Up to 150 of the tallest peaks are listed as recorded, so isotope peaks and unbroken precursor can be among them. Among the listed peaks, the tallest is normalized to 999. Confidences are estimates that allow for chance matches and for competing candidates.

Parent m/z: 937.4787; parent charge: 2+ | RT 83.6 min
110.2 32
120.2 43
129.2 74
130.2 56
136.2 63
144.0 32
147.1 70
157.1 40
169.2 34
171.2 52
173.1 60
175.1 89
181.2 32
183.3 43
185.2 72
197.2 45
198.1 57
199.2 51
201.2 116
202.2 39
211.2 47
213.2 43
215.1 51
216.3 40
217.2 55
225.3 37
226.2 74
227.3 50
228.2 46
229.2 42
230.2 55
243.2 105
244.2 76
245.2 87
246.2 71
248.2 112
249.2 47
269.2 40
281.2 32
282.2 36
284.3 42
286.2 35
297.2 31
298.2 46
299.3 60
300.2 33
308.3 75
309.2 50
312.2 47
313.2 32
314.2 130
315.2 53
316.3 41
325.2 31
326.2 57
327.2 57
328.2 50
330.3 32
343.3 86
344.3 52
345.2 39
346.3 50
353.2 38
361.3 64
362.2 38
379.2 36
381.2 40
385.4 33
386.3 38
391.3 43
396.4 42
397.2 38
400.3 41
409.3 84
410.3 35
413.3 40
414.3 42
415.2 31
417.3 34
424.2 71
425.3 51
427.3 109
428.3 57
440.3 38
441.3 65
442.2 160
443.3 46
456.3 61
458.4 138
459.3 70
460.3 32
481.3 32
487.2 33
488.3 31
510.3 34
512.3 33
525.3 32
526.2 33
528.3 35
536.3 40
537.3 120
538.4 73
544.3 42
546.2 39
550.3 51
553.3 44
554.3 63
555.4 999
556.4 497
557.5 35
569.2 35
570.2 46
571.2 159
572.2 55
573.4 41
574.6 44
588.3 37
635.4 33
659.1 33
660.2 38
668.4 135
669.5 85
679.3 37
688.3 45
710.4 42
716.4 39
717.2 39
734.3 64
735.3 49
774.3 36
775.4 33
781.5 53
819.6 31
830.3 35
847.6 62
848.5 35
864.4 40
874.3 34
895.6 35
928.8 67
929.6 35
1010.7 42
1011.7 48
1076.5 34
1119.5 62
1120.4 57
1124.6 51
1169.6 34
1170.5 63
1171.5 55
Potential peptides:
1. QNTDEYIDNILPPLTK | very high
Chemical formula: C83H132N20O29; Calculated mass: 1872.9469 Da; Intensity explained: 32%; Precursor neutral mass: 1872.943 Da; Order not shown by the fragments: Q1-N2, T3-E5, Y6-I7
Identified fragments: 129.2 is y(1)-H2O | 136.2 is Y immonium | 147.1 is y(1) | 215.1 is a(2) | 226.2 is b(2)-NH3 | 230.2 is y(2)-H2O | 243.2 is b(2) | 248.2 is y(2) | 326.2 is b(3)-H2O | 343.3 is y(3)-H2O | 361.3 is y(3) | 442.2 is b(4)-NH3 | 443.3 is b(4)-NH3 M+1 | 458.4 is y(4) | 537.3 is y(5)-H2O | 555.4 is y(5) | 570.2 is b(5)-H2O | 571.2 is b(5)-NH3 | 572.2 is b(5)-NH3 M+1 | 588.3 is b(5) | 668.4 is y(6) | 734.3 is b(6)-NH3 | 781.5 is y(7) | 864.4 is b(7) | 895.6 is y(8) | 1010.7 is y(9)

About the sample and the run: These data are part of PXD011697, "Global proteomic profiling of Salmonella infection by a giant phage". The sample: organism: Salmonella enterica serovar Typhimurium; material: cells; medium: M9CA medium with glucose. Proteolysis was carried out with trypsin. Acquisition was done on Orbitrap Fusion Lumos. Fragment masses are of low resolution, good to about 0.5 m/z.